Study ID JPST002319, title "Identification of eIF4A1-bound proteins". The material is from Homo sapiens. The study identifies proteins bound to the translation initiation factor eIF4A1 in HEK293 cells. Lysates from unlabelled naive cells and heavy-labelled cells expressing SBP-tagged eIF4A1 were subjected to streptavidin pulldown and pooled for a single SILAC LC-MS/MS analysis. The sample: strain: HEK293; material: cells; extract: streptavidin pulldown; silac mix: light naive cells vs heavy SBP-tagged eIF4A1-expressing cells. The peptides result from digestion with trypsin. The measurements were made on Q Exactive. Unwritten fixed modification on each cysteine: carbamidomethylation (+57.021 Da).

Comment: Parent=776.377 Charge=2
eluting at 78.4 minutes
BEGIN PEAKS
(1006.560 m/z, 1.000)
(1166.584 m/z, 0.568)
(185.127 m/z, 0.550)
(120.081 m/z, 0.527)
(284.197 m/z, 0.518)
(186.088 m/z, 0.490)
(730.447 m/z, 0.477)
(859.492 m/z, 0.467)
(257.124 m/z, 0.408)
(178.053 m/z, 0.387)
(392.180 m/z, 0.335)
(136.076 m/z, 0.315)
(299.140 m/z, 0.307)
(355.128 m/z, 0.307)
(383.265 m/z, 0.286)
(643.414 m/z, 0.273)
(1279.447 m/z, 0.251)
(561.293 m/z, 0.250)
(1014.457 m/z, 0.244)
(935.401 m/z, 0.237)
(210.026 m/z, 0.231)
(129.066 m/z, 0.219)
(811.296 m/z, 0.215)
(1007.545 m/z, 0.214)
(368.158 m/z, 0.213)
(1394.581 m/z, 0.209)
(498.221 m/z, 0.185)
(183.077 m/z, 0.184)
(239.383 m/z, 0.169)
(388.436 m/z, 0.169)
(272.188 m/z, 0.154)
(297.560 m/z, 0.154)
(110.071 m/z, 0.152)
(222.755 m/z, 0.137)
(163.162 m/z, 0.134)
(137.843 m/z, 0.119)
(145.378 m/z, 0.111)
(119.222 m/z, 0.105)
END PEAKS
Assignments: imm F = 120.081, int AG = 129.066, b2-H2O = 183.077, y1 = 185.127, int GQ = 186.088, int AGQ = 257.124, y2 = 284.197, b4-H2O = 368.158, y3 = 383.265, y5 = 643.414, y6 = 730.447, y7 = 859.492, y8 = 1006.560, y9 = 1166.584
Proposed sequence: EAGQCFESFLVVR[Label:13C(6)15N(4)] (confident)
Modifications: a heavy SILAC label on R13
Intensity explained: 55%
Bond coverage: 8 of 12
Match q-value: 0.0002
Organism: Homo sapiens
Measured neutral mass: 1550.739 Da